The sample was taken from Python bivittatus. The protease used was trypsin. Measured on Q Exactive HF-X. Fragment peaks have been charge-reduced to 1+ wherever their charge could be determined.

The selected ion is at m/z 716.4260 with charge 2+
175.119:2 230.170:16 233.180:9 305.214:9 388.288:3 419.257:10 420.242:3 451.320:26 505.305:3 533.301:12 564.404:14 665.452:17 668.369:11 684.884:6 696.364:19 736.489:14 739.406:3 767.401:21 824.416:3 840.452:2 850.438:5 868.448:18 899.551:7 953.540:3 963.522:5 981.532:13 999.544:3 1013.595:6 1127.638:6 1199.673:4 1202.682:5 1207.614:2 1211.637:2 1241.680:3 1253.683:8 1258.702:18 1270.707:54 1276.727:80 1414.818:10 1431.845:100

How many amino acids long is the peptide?
Length: 7 residues.

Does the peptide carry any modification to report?
Yes, the peptide carries a TMTpro tag on the N-terminus and a TMTpro tag on K7.

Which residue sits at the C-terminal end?
Residue: lysine (K).

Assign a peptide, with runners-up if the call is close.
{"(tmtpro)-NNYATLK(tmtpro)": "firm, 99%"}

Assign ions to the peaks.
tag ion	305.214
b1	419.257
y1	451.320
a2	505.305
b2	533.301
y2	564.404
y3	665.452
a3	668.369
b3	696.364
y4	736.489
a4	739.406
b4	767.401
a5	840.452
b5-H2O	850.438
b5	868.448
y5	899.551
a6	953.540
b6-H2O	963.522
b6	981.532
y6	1013.595
precursor	1431.845

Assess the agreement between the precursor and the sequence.
Since the calculated m/z is 716.4262, the error works out to -0.3 ppm.

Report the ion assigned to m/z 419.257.
At m/z 419.257 the ion is b1, which denotes the first residue (N), charge 1+.

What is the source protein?
Collagen alpha-2(VI) chain-like (LOC103055803, A0A9F2WLR0), residues 205 to 211.

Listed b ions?
b1, b2, b3, b4, b5 and b6.